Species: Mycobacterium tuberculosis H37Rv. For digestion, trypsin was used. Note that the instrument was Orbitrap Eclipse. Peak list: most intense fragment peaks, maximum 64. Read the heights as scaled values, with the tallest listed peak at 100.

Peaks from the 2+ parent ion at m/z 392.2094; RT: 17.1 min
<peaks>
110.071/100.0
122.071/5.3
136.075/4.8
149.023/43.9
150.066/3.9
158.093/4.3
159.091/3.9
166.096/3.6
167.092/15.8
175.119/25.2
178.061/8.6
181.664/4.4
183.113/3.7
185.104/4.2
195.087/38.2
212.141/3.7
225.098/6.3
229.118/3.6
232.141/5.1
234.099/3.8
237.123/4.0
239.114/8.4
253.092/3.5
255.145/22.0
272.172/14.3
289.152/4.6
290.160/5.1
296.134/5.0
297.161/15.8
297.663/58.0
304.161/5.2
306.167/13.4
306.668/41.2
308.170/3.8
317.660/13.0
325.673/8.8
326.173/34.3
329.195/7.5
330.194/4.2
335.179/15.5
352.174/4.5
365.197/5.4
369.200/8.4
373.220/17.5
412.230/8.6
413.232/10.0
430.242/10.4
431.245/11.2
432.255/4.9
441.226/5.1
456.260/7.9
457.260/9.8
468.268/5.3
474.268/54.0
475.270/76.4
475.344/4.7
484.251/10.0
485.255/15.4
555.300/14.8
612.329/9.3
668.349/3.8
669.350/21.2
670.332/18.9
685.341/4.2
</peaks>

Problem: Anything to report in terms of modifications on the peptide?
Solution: Modifications to report: none.

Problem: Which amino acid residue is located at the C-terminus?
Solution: Arginine, written R.

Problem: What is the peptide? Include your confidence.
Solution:
1. IDSVHGR (confident)

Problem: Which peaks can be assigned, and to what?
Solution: 175.119 (y1) | 232.141 (y2) | 369.200 (y3) | 468.268 (y4) | 555.300 (y5) | 670.332 (y6) | 229.118 (b2) | 158.093 (y1-NH3) | 352.174 (y3-NH3) | 110.071 (imm(H))